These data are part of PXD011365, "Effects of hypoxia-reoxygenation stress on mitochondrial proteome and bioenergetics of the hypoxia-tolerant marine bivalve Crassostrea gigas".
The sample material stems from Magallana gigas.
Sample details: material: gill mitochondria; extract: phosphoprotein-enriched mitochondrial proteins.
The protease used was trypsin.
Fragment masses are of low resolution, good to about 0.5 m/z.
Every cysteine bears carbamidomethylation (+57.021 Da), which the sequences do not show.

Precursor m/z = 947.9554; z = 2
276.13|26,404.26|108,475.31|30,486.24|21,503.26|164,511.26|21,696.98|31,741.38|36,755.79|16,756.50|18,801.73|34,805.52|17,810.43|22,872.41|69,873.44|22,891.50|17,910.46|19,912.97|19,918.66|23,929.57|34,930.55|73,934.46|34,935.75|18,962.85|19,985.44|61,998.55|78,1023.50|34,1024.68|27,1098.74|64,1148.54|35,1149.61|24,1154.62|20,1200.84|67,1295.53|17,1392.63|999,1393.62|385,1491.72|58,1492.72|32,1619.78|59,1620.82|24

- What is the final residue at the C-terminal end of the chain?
  K, that is, lysine.

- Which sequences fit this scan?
    FQQVPFYIMTESYGGK [near certain, 99%]

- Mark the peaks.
  y12 1392.63 | y12 isotope 1393.62 | b4 503.26 | b3 404.26 | y8 872.41 | y9 985.44 | y14 1619.78 | y13 1491.72 | y7 741.38 | y10 1148.54 | b8 1023.50 | y13 isotope 1492.72 | y12++ 696.98 | a4 475.31 | b8 isotope 1024.68 | b2 276.13 | y14 isotope 1620.82 | y10 isotope 1149.61 | y14++ 810.43 | y8 isotope 873.44 | b4-NH3 486.24 | y5 511.26 | b9 1154.62 | b7 910.46

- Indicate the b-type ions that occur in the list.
  b2, b3, b4, b7, b8 and b9.

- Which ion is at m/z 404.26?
  For m/z 404.26, the assignment is b3: the first 3 residues (FQQ), charge 1+.

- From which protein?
  Carboxypeptidase (A0A8W8LUU7), residues 150 to 165; the same sequence is also encoded elsewhere (other genes: 1).

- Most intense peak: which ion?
  m/z 1392.63 = y12; the last 12 residues (PFYIMTESYGGK), charge 1+.